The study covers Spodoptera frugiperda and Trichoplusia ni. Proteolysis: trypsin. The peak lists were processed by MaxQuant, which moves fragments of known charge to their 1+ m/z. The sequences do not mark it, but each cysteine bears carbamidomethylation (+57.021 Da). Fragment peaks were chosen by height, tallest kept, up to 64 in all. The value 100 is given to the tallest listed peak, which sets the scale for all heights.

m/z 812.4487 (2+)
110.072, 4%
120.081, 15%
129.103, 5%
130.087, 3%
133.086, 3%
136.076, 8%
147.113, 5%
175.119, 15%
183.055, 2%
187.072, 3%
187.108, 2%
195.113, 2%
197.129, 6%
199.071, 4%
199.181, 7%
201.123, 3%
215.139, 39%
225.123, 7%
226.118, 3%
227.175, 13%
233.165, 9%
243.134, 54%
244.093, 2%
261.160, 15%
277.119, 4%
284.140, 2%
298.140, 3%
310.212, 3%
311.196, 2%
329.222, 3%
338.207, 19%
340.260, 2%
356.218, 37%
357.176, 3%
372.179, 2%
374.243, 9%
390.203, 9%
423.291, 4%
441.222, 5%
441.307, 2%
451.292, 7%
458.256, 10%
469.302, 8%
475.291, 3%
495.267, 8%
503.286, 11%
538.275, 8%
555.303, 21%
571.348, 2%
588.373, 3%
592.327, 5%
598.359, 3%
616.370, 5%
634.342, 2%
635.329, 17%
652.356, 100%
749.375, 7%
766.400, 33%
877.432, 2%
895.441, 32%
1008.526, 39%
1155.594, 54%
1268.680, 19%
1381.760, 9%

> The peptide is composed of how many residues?
It contains 13 residues.

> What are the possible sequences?
EILLFLENPPPWR
Chance of being right: 0.99

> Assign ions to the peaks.
175.119 y(1); 555.303 y(4); 652.356 y(5); 766.400 y(6); 895.441 y(7); 1008.526 y(8); 1155.594 y(9); 1268.680 y(10); 1381.760 y(11); 243.134 b(2); 356.218 b(3); 469.302 b(4); 616.370 b(5); 441.222 y(3)-NH3; 538.275 y(4)-NH3; 635.329 y(5)-NH3; 749.375 y(6)-NH3; 877.432 y(7)-H2O; 225.123 b(2)-H2O; 338.207 b(3)-H2O; 451.292 b(4)-H2O; 598.359 b(5)-H2O; 215.139 a(2); 441.307 a(4); 588.373 a(5); 195.113 int(PP); 199.181 int(IL-CO); 227.175 int(IL); 233.165 int(LF-CO); 244.093 int(EN); 261.160 int(LF); 284.140 int(PW); 340.260 int(ILL); 357.176 int(LEN); 374.243 int(LLF); 390.203 int(FLE); 503.286 int(LFLE); 120.081 imm. F